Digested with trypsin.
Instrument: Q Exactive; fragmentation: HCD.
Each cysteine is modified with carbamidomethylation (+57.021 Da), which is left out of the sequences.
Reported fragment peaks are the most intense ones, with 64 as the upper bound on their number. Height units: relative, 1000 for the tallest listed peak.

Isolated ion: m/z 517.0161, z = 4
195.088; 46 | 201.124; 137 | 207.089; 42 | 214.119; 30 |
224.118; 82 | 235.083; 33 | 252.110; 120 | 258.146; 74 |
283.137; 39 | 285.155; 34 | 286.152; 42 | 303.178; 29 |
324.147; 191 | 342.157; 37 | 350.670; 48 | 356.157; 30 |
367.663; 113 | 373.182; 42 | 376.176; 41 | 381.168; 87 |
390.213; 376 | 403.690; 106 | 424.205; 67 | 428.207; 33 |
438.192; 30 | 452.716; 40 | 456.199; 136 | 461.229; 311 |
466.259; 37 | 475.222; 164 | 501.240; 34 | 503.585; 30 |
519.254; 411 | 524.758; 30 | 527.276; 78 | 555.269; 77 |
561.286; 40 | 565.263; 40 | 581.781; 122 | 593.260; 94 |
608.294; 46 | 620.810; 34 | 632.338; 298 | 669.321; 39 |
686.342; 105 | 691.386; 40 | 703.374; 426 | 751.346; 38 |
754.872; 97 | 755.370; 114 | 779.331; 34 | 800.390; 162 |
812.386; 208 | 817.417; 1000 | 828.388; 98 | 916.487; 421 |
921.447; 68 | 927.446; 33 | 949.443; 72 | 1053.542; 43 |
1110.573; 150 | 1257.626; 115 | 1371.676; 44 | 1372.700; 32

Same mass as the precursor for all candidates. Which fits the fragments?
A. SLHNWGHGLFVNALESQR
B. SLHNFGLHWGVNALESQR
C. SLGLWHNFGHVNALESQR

Option: C; peptide: SLGLWHNFGHVNALESQR.

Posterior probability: 99%
Marked peaks: {"int. GH": 195.088, "b2": 201.124, "int. VN": 214.119, "int. HN": 252.110, "b3": 258.146, "int. VNA": 285.155, "y2-NH3": 286.152, "y2": 303.178, "int. WH": 324.147, "int. FGH": 342.157, "y3-NH3": 373.182, "y3": 390.213, "int. WHN": 438.192, "int. HNFG": 456.199, "y4-H2O": 501.240, "y13^3": 503.585, "y4": 519.254, "y9^2": 527.276, "y11-NH3^2": 620.810, "y5": 632.338, "y12^2": 686.342, "y6": 703.374, "y13^2": 754.872, "y13^2 iso1": 755.370, "y7-NH3": 800.390, "y7": 817.417, "y8": 916.487, "y9": 1053.542, "y10": 1110.573, "y11": 1257.626, "y12": 1371.676}